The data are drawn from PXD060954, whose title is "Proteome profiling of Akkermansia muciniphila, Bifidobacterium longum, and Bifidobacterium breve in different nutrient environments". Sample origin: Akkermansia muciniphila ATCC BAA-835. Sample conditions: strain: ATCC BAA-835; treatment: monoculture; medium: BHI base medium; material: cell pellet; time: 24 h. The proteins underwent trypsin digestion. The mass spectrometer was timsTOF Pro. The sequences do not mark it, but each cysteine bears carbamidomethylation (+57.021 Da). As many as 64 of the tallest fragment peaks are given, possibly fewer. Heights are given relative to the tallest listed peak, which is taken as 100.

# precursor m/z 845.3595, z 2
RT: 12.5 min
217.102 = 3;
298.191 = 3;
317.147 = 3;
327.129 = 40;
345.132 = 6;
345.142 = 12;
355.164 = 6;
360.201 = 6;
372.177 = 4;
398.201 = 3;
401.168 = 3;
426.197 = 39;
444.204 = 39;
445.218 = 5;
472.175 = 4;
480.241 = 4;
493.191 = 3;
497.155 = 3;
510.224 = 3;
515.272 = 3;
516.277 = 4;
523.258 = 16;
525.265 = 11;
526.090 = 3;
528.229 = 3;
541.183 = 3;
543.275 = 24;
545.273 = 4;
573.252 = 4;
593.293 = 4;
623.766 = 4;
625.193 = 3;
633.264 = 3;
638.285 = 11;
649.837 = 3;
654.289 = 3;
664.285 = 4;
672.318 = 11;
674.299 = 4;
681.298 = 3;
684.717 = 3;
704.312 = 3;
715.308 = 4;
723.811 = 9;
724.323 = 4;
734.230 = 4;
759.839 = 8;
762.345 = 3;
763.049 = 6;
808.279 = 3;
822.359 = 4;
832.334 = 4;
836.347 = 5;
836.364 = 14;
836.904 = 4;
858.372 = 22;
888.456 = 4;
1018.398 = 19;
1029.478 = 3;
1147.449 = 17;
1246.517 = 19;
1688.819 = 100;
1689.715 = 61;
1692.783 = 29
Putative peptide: DGATVVECGYDYQGR
Probability correct: 99%
Other possibilities: none found
Formula: C70H104N20O27S; Theoretical neutral mass: 1688.7100 Da; Precursor error: -3.3 ppm; Matched intensity: 59%; Observed mass: 1688.704 Da
Peak labels:
a4: 317.147
b4-H2O: 327.129
b4: 345.142
y3: 360.201
b5-H2O: 426.197
b5: 444.204
y4: 523.258
b6-H2O: 525.265
b6: 543.275
y10^2: 623.766
y5: 638.285
y11-H2O^2: 664.285
b7: 672.318
y12-NH3^2: 715.308
y12^2: 723.811
b8: 832.334
precursor-H2O^2: 836.364
y7: 858.372
y8: 1018.398
y9: 1147.449
y10: 1246.517
precursor: 1689.715